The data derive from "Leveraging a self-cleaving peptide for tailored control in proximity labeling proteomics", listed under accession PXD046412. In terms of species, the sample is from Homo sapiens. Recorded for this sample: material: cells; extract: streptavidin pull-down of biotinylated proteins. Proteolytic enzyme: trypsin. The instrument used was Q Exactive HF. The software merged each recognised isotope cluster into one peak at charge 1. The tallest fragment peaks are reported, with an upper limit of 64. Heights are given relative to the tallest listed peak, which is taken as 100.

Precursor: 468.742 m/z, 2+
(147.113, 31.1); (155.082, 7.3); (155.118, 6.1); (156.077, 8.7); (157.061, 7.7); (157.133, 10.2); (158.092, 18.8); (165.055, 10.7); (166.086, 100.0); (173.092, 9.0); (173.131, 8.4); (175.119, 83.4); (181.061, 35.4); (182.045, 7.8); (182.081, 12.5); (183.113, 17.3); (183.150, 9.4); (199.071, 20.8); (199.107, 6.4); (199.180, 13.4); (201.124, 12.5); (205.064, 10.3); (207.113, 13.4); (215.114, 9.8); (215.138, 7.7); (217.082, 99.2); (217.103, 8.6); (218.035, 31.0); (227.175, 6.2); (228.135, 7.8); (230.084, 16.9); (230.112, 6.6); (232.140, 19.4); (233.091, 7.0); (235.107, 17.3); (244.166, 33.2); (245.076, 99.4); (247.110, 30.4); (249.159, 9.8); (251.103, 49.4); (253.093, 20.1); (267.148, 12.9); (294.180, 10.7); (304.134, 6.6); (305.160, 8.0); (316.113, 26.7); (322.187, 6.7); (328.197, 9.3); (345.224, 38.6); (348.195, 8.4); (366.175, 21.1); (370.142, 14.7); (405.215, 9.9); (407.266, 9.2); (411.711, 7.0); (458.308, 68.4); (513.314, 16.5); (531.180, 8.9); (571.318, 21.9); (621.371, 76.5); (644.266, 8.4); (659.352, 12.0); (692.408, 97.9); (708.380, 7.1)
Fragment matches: {"175.119": "y1 +R", "232.140": "y2 +G", "345.224": "y3 +I", "458.308": "y4 +L", "621.371": "y5 +Y", "692.408": "y6 +A", "245.076": "b2 +DE", "316.113": "b3 +A", "158.092": "y1-17", "215.114": "y2-17", "328.197": "y3-17", "217.082": "a2", "199.180": "internal LI-28", "207.113": "internal AY-28", "227.175": "internal LI", "235.107": "internal AY"}
Proposed peptide: DEAYLIGR
Confidence: 99%
Other contenders: none in contention
Theoretical neutral mass: 935.4712 Da
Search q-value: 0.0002
Protein: Pyruvate carboxylase, mitochondrial (PC, P11498)
Protein positions: 81-88
Order taken from the database: D1-E2